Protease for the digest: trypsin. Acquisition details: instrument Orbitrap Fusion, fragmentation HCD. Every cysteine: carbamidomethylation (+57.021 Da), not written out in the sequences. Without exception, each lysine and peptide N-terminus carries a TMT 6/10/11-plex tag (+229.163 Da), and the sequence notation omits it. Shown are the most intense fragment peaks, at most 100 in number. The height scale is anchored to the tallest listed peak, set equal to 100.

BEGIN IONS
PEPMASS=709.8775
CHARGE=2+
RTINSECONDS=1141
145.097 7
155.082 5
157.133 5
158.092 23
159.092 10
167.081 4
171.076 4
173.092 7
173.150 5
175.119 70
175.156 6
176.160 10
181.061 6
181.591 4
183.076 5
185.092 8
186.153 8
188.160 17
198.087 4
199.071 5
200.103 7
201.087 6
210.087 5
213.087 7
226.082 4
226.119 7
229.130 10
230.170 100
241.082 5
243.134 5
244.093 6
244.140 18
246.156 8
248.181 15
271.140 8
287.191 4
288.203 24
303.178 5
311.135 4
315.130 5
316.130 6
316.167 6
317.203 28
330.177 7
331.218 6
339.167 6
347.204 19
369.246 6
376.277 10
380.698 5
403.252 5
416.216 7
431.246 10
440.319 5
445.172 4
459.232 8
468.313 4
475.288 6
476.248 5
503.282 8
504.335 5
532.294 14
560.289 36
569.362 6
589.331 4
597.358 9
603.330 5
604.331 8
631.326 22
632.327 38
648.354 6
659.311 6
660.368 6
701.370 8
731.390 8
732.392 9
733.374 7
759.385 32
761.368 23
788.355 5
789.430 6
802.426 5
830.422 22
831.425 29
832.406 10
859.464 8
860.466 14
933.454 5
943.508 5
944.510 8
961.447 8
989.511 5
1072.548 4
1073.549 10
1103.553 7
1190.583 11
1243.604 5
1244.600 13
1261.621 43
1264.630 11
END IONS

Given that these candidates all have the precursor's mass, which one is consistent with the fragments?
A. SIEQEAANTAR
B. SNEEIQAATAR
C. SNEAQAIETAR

Which one? C, SNEAQAIETAR.

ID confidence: 0.99
Peak annotations: 158.092 -> y1-NH3; 175.119 -> y1; 229.130 -> y2-NH3; 230.170 -> whole tag; 246.156 -> y2; 271.140 -> int AQA; 315.130 -> int NEA; 317.203 -> b1; 330.177 -> y3-NH3; 347.204 -> y3; 403.252 -> a2; 431.246 -> b2; 476.248 -> y4; 532.294 -> a3; 560.289 -> b3; 589.331 -> y5; 603.330 -> a4; 631.326 -> b4; 660.368 -> y6; 731.390 -> a5; 759.385 -> b5; 802.426 -> a6; 830.422 -> b6; 859.464 -> y8; 943.508 -> b7; 1072.548 -> b8